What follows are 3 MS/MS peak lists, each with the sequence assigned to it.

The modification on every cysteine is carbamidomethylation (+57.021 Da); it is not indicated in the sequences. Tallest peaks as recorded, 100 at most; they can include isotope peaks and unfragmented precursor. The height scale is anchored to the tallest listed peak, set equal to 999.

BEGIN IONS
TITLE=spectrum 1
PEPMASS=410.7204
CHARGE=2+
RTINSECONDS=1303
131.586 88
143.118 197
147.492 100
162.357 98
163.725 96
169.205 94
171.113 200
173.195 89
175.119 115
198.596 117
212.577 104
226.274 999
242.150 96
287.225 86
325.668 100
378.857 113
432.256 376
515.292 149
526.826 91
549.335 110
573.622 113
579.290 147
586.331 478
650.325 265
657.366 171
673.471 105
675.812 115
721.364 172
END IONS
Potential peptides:
#1 VAAM[+15.9949]SVAR: very high, 99%
Intensity explained: 50%
Protein: RNA helicase (CHLRE_03g182950v5, A0A2K3DXU4)
Taxon: Chlamydomonas reinhardtii
Peak identities:
586.33 → y6-CH4SO
432.26 → y4
650.33 → y6
171.11 → b2
143.12 → a2
721.36 → y7
657.37 → y7-CH4SO
515.29 → y5-CH4SO
579.29 → y5
175.12 → y1
325.67 → y6 2+
242.15 → b3

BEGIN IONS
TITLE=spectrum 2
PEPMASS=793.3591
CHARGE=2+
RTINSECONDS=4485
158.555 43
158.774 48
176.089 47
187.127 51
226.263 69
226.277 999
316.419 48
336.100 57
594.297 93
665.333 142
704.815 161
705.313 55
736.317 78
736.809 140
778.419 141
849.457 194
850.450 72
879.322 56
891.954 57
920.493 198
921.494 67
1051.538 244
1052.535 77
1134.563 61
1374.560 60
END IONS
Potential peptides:
#1 SDNAM[+15.9949]MAALAAAGYGR: high, 90%
Intensity explained: 37%
Protein: 5-methyltetrahydropteroyltriglutamate--homocysteine S-methyltransferase (CHLRE_03g180750v5, A8JH37)
Taxon: Chlamydomonas reinhardtii
Peak identities:
1051.54 → y11
920.49 → y10
849.46 → y9
665.33 → y7
778.42 → y8
594.30 → y6
1052.54 → y11 isotope
921.49 → y10 isotope
1134.56 → y12-CH4SO

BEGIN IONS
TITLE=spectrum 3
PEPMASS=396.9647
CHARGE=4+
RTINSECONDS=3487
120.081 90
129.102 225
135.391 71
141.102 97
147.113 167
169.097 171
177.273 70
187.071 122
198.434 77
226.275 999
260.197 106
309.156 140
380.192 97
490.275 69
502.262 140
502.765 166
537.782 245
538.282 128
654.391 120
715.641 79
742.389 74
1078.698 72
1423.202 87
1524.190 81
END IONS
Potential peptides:
#1 APAASLADSFKEHLK: high, 90%
Intensity explained: 47%
Protein: Aconitate hydratase, mitochondrial (CHLRE_01g042750v5, A0A2K3E7I5)
Taxon: Chlamydomonas reinhardtii
Peak identities:
537.78 → y9 2+
129.10 → y1-H2O
169.10 → b2
147.11 → y1
502.77 → y8 2+ isotope
502.26 → y8 2+
538.28 → y9 2+ isotope
654.39 → y5
260.20 → y2
141.10 → a2
380.19 → b5-H2O
120.08 → immonium F

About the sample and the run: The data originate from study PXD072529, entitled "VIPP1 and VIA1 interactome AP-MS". The study's record names Synechocystis sp. PCC 6803 and Chlamydomonas reinhardtii. The study identifies interaction partners of the chloroplast protein VIA1 and the thylakoid remodelling factor VIPP1, using FLAG and anti-VIPP1 co-immunoprecipitation with mass spectrometry in Chlamydomonas reinhardtii under standard and high light, in wild type and via1 backgrounds, with bead-only or untagged controls. A FLAG IP of a tagged VIA1 ortholog in Synechocystis sp. PCC 6803 tests conservation. Sample details: extract: co-immunoprecipitation eluate, in-gel trypsin digest. Digested with trypsin. Method used for fragmentation: HCD.